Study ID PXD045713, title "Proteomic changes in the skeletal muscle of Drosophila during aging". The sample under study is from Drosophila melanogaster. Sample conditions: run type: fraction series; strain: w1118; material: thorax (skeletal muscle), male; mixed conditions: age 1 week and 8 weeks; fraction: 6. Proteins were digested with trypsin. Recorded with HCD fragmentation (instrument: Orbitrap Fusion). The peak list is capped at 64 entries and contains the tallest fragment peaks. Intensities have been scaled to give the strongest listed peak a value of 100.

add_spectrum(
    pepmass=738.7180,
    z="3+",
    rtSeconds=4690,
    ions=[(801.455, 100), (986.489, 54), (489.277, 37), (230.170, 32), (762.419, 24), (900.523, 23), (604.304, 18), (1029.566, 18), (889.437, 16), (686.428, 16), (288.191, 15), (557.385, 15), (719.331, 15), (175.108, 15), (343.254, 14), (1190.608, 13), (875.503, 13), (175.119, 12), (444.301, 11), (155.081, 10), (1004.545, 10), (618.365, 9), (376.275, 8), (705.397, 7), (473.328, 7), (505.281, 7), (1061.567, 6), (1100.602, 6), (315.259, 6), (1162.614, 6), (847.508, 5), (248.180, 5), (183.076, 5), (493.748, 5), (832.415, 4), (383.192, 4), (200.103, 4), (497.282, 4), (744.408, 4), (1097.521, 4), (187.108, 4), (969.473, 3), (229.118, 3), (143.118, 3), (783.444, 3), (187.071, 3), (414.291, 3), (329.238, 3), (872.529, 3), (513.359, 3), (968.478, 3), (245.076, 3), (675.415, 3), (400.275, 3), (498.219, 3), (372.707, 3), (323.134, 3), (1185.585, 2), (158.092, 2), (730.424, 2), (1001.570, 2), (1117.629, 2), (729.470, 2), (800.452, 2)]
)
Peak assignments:
155.081	internal-PG
158.092	y1-NH3
175.119	y1
200.103	internal-AQ
229.118	internal-VE
230.170	whole tag
245.076	internal-ED
315.259	a1
343.254	b1
383.192	internal-PGID
444.301	b2
489.277	y5
493.748	y10^2
498.219	internal-PGIDD
557.385	b3
604.304	y6
686.428	b4
719.331	y7
783.444	b5-H2O
801.455	b5
832.415	y8
872.529	a6
889.437	y9
900.523	b6
968.478	y10-H2O
969.473	y10-H2O iso1
986.489	y10
1001.570	a7
1029.566	b7
1097.521	y11-NH3
1100.602	b8
1185.585	y12
ID: [+229.1629]-ITLEDVEAQPGIDDGTGVR, probability 0.99
Modifications: a TMT 6/10/11-plex tag on the N-terminus; Molecular formula: C91[13C]4H157N24[15N]O35; Calculated monoisotopic mass: 2213.1378 Da; Explained intensity: 69%; Species: Drosophila melanogaster; Residues the ladder does not order: G15-V18